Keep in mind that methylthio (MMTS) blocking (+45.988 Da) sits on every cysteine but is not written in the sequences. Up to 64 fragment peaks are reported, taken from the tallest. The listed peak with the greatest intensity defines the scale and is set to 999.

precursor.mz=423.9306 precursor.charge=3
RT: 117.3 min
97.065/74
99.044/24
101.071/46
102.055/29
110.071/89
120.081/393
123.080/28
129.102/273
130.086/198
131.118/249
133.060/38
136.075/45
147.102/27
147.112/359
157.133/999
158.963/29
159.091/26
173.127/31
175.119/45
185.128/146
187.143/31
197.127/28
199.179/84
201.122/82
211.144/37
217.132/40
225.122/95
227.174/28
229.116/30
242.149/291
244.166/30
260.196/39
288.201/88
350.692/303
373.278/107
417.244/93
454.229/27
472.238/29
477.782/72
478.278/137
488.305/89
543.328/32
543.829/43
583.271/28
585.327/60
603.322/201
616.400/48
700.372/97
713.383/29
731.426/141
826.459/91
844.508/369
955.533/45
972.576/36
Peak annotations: y(1) +K at 147.112; y(2) +L at 260.196; y(3) +L at 373.278; y(3)^2 at 187.143; y(4) +D at 488.305; y(5) +K at 616.400; y(6) +D at 731.426; y(7) +L at 844.508; y(8) +Q at 972.576; y(9)^2 +L at 543.328; b(2) +AI at 185.128; y(1)-H2O at 129.102; y(1)-NH3 at 130.086; y(8)-NH3 at 955.533; y(8)-H2O^2 at 477.782; y(8)-NH3^2 at 478.278; a(2) at 157.133; int IL-CO at 199.179; int LD-CO at 201.122; int IL at 227.174; int LD at 229.116; int LQ at 242.149; int LDKD at 472.238; immonium Q at 101.071; y(9)^2 M+1 at 543.829
Match: AILQLDKDLLK
Probability correct: 0.99
Other candidates: n/a
Molecular formula: C58H104N14O17
Error: -0.3 ppm
Matched intensity: 61%
Protein match: DNA topoisomerase 1 (TOP1, P04786)
Precursor neutral mass: 1268.770 Da
Residues the ladder does not order: A1-I2

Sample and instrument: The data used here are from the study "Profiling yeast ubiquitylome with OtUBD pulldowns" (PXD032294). Organism: Saccharomyces cerevisiae. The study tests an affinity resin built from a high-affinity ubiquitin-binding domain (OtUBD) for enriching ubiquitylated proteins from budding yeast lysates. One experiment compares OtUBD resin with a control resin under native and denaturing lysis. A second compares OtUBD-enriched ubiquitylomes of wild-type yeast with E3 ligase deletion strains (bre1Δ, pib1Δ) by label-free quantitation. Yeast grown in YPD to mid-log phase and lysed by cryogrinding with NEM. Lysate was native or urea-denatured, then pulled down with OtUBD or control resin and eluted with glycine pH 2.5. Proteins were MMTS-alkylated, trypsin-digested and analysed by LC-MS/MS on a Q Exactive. Digestion: trypsin. The mass spectrometer was Q Exactive.